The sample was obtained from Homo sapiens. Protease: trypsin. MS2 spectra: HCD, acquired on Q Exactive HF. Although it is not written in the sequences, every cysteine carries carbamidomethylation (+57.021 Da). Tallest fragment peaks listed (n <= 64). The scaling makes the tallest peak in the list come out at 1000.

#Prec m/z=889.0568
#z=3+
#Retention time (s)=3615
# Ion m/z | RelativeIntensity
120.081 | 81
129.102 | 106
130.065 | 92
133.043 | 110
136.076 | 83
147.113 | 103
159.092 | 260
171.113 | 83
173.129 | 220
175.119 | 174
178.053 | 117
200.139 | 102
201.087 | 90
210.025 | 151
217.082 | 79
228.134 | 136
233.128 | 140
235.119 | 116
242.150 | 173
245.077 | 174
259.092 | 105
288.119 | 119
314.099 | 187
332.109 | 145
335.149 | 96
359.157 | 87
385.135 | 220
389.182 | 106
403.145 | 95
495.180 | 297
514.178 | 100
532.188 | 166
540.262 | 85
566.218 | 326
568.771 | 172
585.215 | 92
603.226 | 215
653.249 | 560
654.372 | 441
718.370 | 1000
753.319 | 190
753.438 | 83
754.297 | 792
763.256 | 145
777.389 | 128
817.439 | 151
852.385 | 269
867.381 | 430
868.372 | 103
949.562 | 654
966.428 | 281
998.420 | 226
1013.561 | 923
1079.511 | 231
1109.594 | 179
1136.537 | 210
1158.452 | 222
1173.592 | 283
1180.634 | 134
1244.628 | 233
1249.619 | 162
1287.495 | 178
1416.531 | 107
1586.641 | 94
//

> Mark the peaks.
y1 = 175.12, y2 = 335.15, y3 = 495.18, y4 = 566.22, y5 = 653.25, y6 = 754.30, y7 = 867.38, y8 = 998.42, y9 = 1158.45, y10 = 1287.50, y11 = 1416.53, y13 = 1586.64, b2 = 235.12, b6 = 753.32, b7 = 852.39, b8 = 966.43, b9 = 1079.51, b9++ = 540.26, b10 = 1136.54, b10++ = 568.77, b11 = 1249.62, imm. C(cam) = 133.04

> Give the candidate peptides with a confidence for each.
HPNCMLVNIGLEECMLTSACCR [99%]
Probably co-isolated: DESAEACPVVPLWM[Oxidation]R [z=2] - b2 = 245.08, b3 = 332.11, b4 = 403.15, b5 = 532.19, b6 = 603.23, y5 = 718.37, b7 = 763.26, y6 = 817.44, y8 = 1013.56, y9 = 1173.59, y10 = 1244.63